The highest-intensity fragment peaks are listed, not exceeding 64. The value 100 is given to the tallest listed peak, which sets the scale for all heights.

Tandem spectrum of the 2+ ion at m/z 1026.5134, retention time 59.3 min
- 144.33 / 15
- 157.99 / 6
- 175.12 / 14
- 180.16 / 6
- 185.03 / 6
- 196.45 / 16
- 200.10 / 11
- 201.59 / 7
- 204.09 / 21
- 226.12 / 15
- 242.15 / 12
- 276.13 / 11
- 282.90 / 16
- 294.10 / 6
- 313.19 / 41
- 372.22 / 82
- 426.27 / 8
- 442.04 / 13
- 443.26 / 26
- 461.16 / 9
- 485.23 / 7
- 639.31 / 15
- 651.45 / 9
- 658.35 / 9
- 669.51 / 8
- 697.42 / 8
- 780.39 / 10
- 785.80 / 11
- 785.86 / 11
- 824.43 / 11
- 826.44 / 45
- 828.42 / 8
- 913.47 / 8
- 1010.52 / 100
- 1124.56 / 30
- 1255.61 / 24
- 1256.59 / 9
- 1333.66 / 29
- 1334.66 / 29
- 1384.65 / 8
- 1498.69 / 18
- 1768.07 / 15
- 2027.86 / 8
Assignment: IAQLQNEMNPSPASQAPGAK
Confidence: almost certain, 99%
Modified residues: none; Monoisotopic mass: 2051.0106 Da; Explained intensity: 59%; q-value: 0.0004; From protein: RNA binding motif protein 27 (RBM27, A0A671UY20); Organism: Sparus aurata; Order not shown by the fragments: I1-Q3, P12-A13, S14-Q15, P17-K20
Interpreted peaks:
* 200.10 = internal-AQ
* 226.12 = internal-APG
* 242.15 = internal-QL
* 313.19 = b3
* 372.22 = y4
* 426.27 = b4
* 443.26 = y5
* 485.23 = internal-LQNE
* 658.35 = y7
* 780.39 = b7-NH3
* 826.44 = y9
* 913.47 = y10
* 1010.52 = y11
* 1124.56 = y12
* 1255.61 = y13
* 1384.65 = y14
* 1498.69 = y15

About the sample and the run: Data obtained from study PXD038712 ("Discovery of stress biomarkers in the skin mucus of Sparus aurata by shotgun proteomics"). The specimen is from Sparus aurata. Sample conditions: material: skin mucus; treatment: hypoxia. The protease here was trypsin. Acquisition instrument: Q Exactive.